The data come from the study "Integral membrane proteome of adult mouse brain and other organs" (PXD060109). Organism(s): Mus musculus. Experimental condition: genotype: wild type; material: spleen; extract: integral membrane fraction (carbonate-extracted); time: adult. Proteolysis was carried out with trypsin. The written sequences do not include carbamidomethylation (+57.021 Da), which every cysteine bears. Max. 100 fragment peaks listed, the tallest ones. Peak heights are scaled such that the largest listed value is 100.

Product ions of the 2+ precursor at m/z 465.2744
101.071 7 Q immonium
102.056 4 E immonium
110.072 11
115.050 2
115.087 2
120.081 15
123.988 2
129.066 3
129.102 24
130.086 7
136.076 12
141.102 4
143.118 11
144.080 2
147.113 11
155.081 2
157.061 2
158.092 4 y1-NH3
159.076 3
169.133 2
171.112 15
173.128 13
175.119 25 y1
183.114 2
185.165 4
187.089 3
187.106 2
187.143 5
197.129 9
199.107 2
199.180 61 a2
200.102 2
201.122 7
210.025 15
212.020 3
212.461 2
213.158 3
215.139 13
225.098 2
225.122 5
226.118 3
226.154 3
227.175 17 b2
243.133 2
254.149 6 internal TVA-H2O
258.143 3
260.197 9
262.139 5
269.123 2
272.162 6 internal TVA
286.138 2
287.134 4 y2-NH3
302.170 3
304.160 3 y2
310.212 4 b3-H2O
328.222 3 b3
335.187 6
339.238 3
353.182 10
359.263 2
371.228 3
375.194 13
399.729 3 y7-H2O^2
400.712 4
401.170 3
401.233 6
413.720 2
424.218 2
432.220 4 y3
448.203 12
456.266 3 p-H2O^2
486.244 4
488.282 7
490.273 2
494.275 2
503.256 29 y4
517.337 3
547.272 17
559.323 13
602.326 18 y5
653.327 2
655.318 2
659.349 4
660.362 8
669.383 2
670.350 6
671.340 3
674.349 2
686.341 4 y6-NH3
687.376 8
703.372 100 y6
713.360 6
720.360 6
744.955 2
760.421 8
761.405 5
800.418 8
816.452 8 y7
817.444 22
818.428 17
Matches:
* LITVAQER: 99%
Modifications: none; Theoretical neutral mass: 928.5342 Da; Precursor error: +0.1 ppm; Matched intensity: 40%; Protein: Vacuolar fusion protein MON1 homolog B (Mon1b, Q8BMQ8); Taxon: Mus musculus; Measured neutral mass: 928.534 Da; Order taken from the database: none